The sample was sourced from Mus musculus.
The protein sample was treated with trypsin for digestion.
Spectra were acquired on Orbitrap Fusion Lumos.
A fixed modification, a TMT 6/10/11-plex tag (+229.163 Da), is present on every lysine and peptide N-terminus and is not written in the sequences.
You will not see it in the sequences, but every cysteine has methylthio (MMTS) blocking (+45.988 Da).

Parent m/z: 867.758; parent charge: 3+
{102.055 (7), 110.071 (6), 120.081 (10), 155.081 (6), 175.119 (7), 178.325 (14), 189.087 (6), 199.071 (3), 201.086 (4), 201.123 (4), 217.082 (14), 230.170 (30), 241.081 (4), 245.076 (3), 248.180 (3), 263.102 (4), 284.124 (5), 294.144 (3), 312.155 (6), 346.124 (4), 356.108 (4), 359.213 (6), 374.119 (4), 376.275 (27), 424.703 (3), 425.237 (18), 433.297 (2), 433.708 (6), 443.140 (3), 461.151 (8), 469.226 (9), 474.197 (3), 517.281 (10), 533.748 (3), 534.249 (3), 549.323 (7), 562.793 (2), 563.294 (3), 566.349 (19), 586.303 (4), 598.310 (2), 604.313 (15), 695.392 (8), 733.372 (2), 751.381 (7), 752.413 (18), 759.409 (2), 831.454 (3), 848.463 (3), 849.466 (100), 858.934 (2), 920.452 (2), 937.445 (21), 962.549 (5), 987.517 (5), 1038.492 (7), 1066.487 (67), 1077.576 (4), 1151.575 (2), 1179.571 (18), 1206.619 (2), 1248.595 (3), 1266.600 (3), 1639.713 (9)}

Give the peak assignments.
[(376.275, "y1"), (566.349, "y2"), (695.392, "y3"), (752.413, "y4"), (849.466, "y5"), (425.237, "y5²⁺"), (962.549, "y6"), (1077.576, "y7"), (1206.619, "y8"), (359.213, "b1"), (517.281, "b3"), (604.313, "b4"), (751.381, "b5"), (937.445, "b7"), (1066.487, "b8"), (1179.571, "b9"), (1266.600, "b10"), (1639.713, "b13"), (549.323, "y2-NH3"), (831.454, "y5-H2O"), (586.303, "b4-H2O"), (733.372, "b5-H2O"), (1248.595, "b10-H2O"), (1038.492, "a8"), (1151.575, "a9"), (155.081, "int. PG"), (189.087, "int. SE-CO"), (199.071, "int. SE-H2O"), (201.086, "int. AE"), (201.123, "int. IS"), (217.082, "int. SE"), (245.076, "int. ED"), (263.102, "int. FD"), (284.124, "int. PGE"), (346.124, "int. SEE"), (356.108, "int. EED-H2O"), (374.119, "int. EED"), (461.151, "int. SEED"), (474.197, "int. PGEW(kyn)"), (102.055, "imm. E"), (120.081, "imm. F"), (230.170, "intact tag")]

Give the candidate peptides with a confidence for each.
ESASFDAEISEEDIPGEW(kyn)K - good